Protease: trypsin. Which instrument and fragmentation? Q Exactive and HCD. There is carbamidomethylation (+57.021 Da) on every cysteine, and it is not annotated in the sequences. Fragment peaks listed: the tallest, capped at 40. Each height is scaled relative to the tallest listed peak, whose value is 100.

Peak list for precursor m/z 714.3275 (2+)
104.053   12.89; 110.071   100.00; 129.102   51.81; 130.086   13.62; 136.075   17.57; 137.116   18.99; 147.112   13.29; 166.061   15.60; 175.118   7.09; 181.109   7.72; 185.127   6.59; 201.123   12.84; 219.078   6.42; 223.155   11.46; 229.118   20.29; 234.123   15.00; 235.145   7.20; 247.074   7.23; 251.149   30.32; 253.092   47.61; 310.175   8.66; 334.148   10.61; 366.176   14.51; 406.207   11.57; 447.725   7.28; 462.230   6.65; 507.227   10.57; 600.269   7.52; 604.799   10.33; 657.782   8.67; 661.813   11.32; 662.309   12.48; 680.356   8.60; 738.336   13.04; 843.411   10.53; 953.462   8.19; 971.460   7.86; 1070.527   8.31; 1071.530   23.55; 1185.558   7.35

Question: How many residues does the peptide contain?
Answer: 12 residues in total.

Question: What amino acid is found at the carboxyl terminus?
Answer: Lysine [K].

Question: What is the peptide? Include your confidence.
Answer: IDMDSKFENSNK
Confidence: secure, 99%

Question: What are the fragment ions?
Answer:
147.112 y1
462.230 y4
738.336 y6
953.462 y8
600.269 y10++
657.782 y11++
229.118 b2
129.102 y1-H2O
130.086 y1-NH3
201.123 a2
104.053 M immonium

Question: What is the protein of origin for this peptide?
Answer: Lysine-specific demethylase RSBN1L (RSBN1L, Q6PCB5), residues 800 to 811.

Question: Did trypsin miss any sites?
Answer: Count: 1. Location: after K6.

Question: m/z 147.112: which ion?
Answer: The ion y1 accounts for m/z 147.112: the last residue (K), charge 1+.